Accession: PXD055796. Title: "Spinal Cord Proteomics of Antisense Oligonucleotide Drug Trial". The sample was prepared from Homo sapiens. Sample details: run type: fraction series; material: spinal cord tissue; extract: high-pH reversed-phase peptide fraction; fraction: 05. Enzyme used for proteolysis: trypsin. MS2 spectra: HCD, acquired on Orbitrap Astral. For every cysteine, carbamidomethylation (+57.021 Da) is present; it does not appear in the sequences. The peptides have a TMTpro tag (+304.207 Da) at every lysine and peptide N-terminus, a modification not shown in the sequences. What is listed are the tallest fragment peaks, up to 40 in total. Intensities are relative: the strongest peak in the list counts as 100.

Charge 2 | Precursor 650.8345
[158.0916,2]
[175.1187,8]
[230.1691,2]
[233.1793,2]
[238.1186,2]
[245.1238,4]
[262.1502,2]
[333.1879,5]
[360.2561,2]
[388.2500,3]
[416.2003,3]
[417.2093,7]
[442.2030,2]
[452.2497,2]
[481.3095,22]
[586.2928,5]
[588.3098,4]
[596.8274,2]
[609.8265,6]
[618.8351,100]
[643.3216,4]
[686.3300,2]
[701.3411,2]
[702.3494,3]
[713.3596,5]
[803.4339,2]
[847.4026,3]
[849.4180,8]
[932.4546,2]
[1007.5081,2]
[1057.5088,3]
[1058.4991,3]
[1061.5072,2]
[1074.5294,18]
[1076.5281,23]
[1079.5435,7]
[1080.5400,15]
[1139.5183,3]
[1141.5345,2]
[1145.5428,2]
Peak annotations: 175.1187 = y1; 262.1502 = y2; 333.1879 = y3; 588.3098 = y6; 702.3494 = y8; 849.4180 = y9; 452.2497 = b1; 713.3596 = b4; 158.0916 = y1-NH3; 245.1238 = y2-NH3; 417.2093 = y4-NH3; 803.4339 = b6-CH4SO; 618.8351 = p-CH4SO++
Sequences that fit:
* M(ox)FGGPGTASR [99%]
Mods: oxidation on M1
Chemical formula: C49[13C]7H90N14[15N]2O17S
Theoretical neutral mass: 1299.6566 Da
Error: -1.7 ppm
Explained intensity: 51%
Cleavages seen: 6 of 9
Species: Homo sapiens
Stretches of unproven order: P5-T7